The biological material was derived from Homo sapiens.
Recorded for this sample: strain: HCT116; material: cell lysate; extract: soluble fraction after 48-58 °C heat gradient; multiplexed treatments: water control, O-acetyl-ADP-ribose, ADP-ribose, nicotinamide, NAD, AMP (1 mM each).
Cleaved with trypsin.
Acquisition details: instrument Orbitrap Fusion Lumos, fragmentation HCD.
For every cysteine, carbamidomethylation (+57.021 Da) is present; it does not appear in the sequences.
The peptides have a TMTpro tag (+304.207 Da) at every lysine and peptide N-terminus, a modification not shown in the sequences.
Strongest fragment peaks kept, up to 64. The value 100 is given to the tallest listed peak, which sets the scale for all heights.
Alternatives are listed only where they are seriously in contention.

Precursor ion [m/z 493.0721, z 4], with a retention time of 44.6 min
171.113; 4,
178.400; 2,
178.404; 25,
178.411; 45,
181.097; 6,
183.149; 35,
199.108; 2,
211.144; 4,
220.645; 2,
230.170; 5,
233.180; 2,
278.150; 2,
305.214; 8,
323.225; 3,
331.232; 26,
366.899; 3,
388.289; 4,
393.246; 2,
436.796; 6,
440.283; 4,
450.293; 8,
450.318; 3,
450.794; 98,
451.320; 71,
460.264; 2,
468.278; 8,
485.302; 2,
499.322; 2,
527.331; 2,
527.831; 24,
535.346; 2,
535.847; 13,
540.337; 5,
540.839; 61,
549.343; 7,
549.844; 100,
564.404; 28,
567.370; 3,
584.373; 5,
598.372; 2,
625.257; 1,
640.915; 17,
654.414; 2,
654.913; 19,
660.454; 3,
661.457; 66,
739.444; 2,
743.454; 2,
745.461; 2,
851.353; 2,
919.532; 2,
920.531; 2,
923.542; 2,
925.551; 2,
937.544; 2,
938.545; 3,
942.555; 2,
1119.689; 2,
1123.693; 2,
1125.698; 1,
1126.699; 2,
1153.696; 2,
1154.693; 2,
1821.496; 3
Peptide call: YKPTPIPIK (confidence 99%)
Mods: only the fixed ones
Molecular formula: C76[13C]21H160N14[15N]6O21
Calculated monoisotopic mass: 1968.2594 Da
Matched intensity: 70%
Cleavages seen: 8 of 8
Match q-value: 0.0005
Species: Homo sapiens
Annotation:
171.113; 4 "int(PT-28)",
178.400; 2 "none",
178.404; 25 "none",
178.411; 45 "none",
181.097; 6 "int(PT-18)",
183.149; 35 "int(PI-28)",
199.108; 2 "int(PT)",
211.144; 4 "int(PI)",
220.645; 2 "none",
230.170; 5 "none",
233.180; 2 "none",
278.150; 2 "none",
305.214; 8 "tag ion",
323.225; 3 "none",
331.232; 26 "y_3^2+",
366.899; 3 "none",
388.289; 4 "none",
393.246; 2 "none",
436.796; 6 "none",
440.283; 4 "a_1",
450.293; 8 "none",
450.318; 3 "none",
450.794; 98 "b_2^2+",
451.320; 71 "y_1",
460.264; 2 "none",
468.278; 8 "b_1",
485.302; 2 "none",
499.322; 2 "b_3^2+",
527.331; 2 "none",
527.831; 24 "none",
535.346; 2 "y_7^2+",
535.847; 13 "none",
540.337; 5 "none",
540.839; 61 "b_4-18^2+",
549.343; 7 "none",
549.844; 100 "b_4^2+",
564.404; 28 "y_2",
567.370; 3 "none",
584.373; 5 "none",
598.372; 2 "b_5^2+",
625.257; 1 "none",
640.915; 17 "none",
654.414; 2 "none",
654.913; 19 "b_6^2+",
660.454; 3 "none",
661.457; 66 "y_3",
739.444; 2 "none",
743.454; 2 "none",
745.461; 2 "none",
851.353; 2 "none",
919.532; 2 "none",
920.531; 2 "none",
923.542; 2 "none",
925.551; 2 "none",
937.544; 2 "none",
938.545; 3 "none",
942.555; 2 "none",
1119.689; 2 "none",
1123.693; 2 "none",
1125.698; 1 "none",
1126.699; 2 "none",
1153.696; 2 "none",
1154.693; 2 "none",
1821.496; 3 "none"